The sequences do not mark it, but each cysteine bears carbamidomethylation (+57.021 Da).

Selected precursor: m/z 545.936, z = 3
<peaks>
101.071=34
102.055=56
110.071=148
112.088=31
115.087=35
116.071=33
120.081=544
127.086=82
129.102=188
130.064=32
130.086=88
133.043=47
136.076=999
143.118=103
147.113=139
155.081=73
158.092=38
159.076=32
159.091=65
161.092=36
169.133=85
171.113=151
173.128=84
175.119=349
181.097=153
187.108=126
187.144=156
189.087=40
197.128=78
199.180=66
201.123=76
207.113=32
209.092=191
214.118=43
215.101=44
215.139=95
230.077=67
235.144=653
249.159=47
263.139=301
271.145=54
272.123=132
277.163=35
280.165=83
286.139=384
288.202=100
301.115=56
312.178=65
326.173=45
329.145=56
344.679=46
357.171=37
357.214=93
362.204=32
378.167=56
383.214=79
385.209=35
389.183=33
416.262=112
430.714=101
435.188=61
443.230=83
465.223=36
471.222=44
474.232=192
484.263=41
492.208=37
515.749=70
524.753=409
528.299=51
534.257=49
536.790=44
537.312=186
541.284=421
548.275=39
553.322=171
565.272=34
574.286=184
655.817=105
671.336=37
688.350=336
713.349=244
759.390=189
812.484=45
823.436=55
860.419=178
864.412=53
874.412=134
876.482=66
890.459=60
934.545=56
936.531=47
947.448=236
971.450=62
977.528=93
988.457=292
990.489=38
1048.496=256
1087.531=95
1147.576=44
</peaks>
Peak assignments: {"y1": 175.119, "y2": 288.202, "y3": 416.262, "y4": 553.322, "y4(2+)": 277.163, "y5": 713.349, "y6": 860.419, "y6(2+)": 430.714, "y7": 947.448, "y7(2+)": 474.232, "y8": 1048.496, "y8(2+)": 524.753, "y9": 1147.576, "y9(2+)": 574.286, "y10(2+)": 655.817, "b3": 326.173, "y1-NH3": 158.092, "y7-H2O(2+)": 465.223, "y8-H2O(2+)": 515.749, "b2-H2O": 209.092, "b4-H2O": 471.222, "b6-H2O": 671.336, "a1": 102.055, "internal-TS-CO": 161.092, "internal-PV-CO": 169.133, "internal-VT-CO": 173.128, "internal-TS": 189.087, "internal-PV": 197.128, "internal-VT": 201.123, "internal-VY-CO": 235.144, "internal-VY": 263.139, "internal-VYV": 362.204, "immonium Q": 101.071, "immonium H": 110.071, "immonium R-NH3": 112.088, "immonium F": 120.081, "immonium C(cam)": 133.043, "immonium Y": 136.076}
Suggested sequence: EPVYVTSFCHQLR
Confidence in the match: very strong, 99%
PTMs: only the fixed ones
Chemical formula: C73H110N20O21S
Theoretical neutral mass: 1634.7875 Da
Explained intensity: 53%
Backbone bonds with an ion: 10 of 12
Source protein: Broad substrate specificity ATP-binding cassette transporter ABCG2 (Abcg2, Q7TMS5)
Position in protein: 366-378

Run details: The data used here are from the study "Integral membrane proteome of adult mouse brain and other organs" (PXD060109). The sample analysed here came from Mus musculus. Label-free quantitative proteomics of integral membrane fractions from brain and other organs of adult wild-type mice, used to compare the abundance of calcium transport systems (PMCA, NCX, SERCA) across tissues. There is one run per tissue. Proteolysis was carried out with trypsin.